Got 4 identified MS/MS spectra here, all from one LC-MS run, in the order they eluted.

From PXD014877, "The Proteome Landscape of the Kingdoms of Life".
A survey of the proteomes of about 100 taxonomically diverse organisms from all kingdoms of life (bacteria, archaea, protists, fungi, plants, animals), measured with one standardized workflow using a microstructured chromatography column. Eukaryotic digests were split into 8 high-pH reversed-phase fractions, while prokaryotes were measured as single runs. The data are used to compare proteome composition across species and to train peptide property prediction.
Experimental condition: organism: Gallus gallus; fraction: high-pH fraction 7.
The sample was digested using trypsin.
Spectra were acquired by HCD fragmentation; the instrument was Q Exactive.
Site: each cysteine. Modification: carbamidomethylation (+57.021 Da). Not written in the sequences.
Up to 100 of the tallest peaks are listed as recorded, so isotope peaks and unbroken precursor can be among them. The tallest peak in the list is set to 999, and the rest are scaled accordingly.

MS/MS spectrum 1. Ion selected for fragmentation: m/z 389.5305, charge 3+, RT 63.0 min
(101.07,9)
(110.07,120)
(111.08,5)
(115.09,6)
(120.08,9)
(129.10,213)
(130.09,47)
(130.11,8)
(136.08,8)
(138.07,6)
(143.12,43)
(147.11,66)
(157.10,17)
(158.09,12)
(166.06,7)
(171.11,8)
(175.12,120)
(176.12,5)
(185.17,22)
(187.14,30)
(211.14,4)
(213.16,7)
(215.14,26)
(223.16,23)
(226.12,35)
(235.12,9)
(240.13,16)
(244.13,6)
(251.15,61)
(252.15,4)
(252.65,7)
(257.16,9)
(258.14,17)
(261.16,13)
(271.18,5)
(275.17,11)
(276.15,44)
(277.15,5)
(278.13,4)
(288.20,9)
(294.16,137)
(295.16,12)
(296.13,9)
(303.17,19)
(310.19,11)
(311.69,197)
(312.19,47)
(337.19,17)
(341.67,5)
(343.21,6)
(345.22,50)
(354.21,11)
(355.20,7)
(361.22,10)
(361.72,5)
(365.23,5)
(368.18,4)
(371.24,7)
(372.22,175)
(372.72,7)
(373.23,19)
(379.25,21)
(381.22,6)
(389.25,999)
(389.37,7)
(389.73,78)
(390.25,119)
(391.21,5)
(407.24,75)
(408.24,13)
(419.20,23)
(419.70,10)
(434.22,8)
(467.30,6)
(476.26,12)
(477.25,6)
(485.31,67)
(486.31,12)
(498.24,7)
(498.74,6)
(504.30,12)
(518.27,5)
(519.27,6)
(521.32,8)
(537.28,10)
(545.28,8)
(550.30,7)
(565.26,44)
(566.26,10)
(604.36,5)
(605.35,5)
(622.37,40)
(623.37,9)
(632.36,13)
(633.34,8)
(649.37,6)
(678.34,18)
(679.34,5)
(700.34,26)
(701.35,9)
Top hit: GLSAHYQFSR as its M+1 isotope [0.95]
Peak assignments: 175.12 [y(1)] | 537.28 [y(4)] | 700.34 [y(5)] | 419.20 [y(6)++] | 498.24 [y(8)++] | 171.11 [b(2)] | 258.14 [b(3)] | 158.09 [y(1)-NH3] | 391.21 [y(3)-H2O] | 519.27 [y(4)-H2O] | 240.13 [b(3)-H2O] | 143.12 [a(2)] | 101.07 [imm. Q] | 110.07 [imm. H] | 120.08 [imm. F] | 136.08 [imm. Y] | 111.08 [imm. H isotope] | 176.12 [y(1) isotope] | 419.70 [y(6)++ isotope] | 498.74 [y(8)++ isotope] | 701.35 [y(5) isotope]

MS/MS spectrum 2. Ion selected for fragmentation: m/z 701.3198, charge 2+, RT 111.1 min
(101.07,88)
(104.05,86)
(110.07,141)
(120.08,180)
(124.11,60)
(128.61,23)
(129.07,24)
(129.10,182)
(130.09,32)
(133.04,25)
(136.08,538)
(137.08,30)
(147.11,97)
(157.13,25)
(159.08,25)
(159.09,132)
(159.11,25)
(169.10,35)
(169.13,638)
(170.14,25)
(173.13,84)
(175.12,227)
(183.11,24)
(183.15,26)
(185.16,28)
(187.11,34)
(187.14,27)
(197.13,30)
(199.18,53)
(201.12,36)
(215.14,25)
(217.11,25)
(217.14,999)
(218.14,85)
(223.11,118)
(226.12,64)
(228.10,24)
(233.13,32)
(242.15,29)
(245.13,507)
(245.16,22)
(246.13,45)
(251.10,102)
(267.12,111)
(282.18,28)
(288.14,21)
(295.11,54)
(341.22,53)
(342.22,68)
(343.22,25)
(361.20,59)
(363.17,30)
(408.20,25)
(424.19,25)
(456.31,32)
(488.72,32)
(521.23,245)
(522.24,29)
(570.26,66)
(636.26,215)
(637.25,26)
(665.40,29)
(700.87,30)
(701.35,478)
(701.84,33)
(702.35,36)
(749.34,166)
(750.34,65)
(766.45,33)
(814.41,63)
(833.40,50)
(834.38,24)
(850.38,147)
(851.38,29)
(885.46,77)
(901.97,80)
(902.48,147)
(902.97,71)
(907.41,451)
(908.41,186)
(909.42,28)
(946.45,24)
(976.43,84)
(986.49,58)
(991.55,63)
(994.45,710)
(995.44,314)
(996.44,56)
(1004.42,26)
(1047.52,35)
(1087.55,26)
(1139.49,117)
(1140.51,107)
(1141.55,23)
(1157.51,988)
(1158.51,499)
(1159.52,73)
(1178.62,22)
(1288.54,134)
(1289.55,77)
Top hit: IMYSGTIDCWR [0.99]
Peak assignments: 175.12 [y(1)] | 361.20 [y(2)] | 521.23 [y(3)] | 636.26 [y(4)] | 749.34 [y(5)] | 850.38 [y(6)] | 907.41 [y(7)] | 994.45 [y(8)] | 1157.51 [y(9)] | 1288.54 [y(10)] | 245.13 [b(2)] | 408.20 [b(3)] | 976.43 [y(8)-H2O] | 488.72 [y(8)-H2O++] | 1139.49 [y(9)-H2O] | 570.26 [y(9)-H2O++] | 217.14 [a(2)] | 159.08 [internal-GT] | 187.14 [internal-TI-CO] | 197.13 [internal-TI-H2O] | 215.14 [internal-TI] | 223.11 [internal-YS-CO] | 251.10 [internal-YS] | 267.12 [internal-MY-CO] | 295.11 [internal-MY] | 104.05 [imm. M] | 133.04 [imm. C(cam)] | 136.08 [imm. Y] | 159.09 [imm. W] | 137.08 [imm. Y isotope] | 218.14 [a(2) isotope] | 522.24 [y(3) isotope] | 637.25 [y(4) isotope] | 750.34 [y(5) isotope] | 851.38 [y(6) isotope] | 908.41 [y(7) isotope] | 909.42 [y(7) 2nd isotope] | 995.44 [y(8) isotope] | 1158.51 [y(9) isotope] | 1159.52 [y(9) 2nd isotope] | 1289.55 [y(10) isotope]

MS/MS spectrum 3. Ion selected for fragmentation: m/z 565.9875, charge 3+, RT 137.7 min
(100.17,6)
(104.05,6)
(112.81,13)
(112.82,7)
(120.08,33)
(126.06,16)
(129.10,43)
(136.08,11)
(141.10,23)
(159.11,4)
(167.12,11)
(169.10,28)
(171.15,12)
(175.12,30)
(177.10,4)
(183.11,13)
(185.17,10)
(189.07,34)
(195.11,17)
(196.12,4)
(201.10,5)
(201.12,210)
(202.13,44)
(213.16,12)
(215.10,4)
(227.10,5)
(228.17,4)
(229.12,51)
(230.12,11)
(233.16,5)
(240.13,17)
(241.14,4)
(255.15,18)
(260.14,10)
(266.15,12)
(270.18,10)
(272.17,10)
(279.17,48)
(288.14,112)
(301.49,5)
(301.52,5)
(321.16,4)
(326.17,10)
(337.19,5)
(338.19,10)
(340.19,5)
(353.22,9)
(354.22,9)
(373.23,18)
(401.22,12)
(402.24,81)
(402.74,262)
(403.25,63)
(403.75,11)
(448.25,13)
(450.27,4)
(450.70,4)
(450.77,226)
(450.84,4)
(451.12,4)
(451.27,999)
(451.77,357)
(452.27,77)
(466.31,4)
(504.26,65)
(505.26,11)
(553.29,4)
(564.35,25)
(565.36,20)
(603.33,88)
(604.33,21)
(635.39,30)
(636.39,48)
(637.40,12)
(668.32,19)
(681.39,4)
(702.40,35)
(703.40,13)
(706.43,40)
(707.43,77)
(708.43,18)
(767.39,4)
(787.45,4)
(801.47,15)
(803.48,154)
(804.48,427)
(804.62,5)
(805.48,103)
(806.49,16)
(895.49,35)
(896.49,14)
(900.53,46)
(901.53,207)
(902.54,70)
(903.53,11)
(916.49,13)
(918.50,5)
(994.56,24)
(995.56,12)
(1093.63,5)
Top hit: VKPEINVDVVVTMPR [0.90]
Peak assignments: 175.12 [y(1)] | 272.17 [y(2)] | 504.26 [y(4)] | 603.33 [y(5)] | 702.40 [y(6)] | 801.47 [y(7)] | 916.49 [y(8)] | 228.17 [b(2)] | 681.39 [b(6)] | 895.49 [b(8)] | 448.25 [b(8)++] | 994.56 [b(9)] | 1093.63 [b(10)] | 255.15 [y(2)-NH3] | 104.05 [imm. M] | 505.26 [y(4) isotope] | 604.33 [y(5) isotope] | 703.40 [y(6) isotope] | 896.49 [b(8) isotope] | 995.56 [b(9) isotope]

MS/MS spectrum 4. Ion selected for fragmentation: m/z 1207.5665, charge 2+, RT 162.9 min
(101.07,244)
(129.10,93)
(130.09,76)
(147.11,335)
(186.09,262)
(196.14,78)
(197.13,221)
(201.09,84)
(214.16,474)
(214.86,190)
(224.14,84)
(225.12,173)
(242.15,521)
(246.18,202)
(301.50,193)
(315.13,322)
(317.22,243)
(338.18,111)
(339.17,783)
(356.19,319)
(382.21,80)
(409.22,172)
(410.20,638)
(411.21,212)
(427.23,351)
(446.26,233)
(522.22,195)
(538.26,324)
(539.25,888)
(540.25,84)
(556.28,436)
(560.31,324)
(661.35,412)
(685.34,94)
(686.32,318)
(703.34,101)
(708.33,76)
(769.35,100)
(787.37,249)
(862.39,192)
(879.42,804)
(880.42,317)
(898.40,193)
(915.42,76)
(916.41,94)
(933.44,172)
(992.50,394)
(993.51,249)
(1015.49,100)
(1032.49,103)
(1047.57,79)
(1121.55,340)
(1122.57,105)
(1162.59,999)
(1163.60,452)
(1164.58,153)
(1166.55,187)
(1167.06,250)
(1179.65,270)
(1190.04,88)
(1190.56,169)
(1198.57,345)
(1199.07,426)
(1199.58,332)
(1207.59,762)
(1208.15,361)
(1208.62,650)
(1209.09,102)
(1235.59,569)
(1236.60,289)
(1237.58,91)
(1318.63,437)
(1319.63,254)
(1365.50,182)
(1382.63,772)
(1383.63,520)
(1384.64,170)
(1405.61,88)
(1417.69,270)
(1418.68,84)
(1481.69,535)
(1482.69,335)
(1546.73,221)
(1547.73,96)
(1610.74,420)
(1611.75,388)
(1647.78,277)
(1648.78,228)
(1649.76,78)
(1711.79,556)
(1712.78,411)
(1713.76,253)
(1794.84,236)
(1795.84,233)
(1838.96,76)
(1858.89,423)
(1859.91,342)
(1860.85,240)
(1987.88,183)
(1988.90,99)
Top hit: QLNAEFTEVM[+15.9949]NEIW[+31.9898]TNEAVK [0.90]
Peak assignments: 147.11 [y(1)] | 246.18 [y(2)] | 317.22 [y(3)] | 446.26 [y(4)] | 560.31 [y(5)] | 661.35 [y(6)] | 879.42 [y(7)] | 992.50 [y(8)] | 1121.55 [y(9)] | 1235.59 [y(10)] | 1382.63 [y(11)] | 1481.69 [y(12)] | 1610.74 [y(13)] | 1711.79 [y(14)] | 1987.88 [y(16)] | 242.15 [b(2)] | 356.19 [b(3)] | 427.23 [b(4)] | 556.28 [b(5)] | 703.34 [b(6)] | 933.44 [b(8)] | 1032.49 [b(9)] | 129.10 [y(1)-H2O] | 130.09 [y(1)-NH3] | 862.39 [y(7)-NH3] | 1318.63 [y(11)-CH4SO] | 224.14 [b(2)-H2O] | 225.12 [b(2)-NH3] | 338.18 [b(3)-H2O] | 339.17 [b(3)-NH3] | 409.22 [b(4)-H2O] | 410.20 [b(4)-NH3] | 538.26 [b(5)-H2O] | 539.25 [b(5)-NH3] | 685.34 [b(6)-H2O] | 686.32 [b(6)-NH3] | 787.37 [b(7)-NH3] | 915.42 [b(8)-H2O] | 916.41 [b(8)-NH3] | 1015.49 [b(9)-NH3] | 1405.61 [b(12)-NH3] | 101.07 [a(1)] | 214.16 [a(2)] | 1198.57 [precursor-H2O++] | 186.09 [internal-NA] | 201.09 [internal-AE] | 315.13 [internal-NAE] | 411.21 [b(4)-NH3 isotope] | 540.25 [b(5)-NH3 isotope] | 993.51 [y(8) isotope] | 1199.07 [precursor-H2O++ isotope] | 1319.63 [y(11)-CH4SO isotope] | 1383.63 [y(11) isotope] | 1384.64 [y(11) 2nd isotope] | 1482.69 [y(12) isotope] | 1611.75 [y(13) isotope]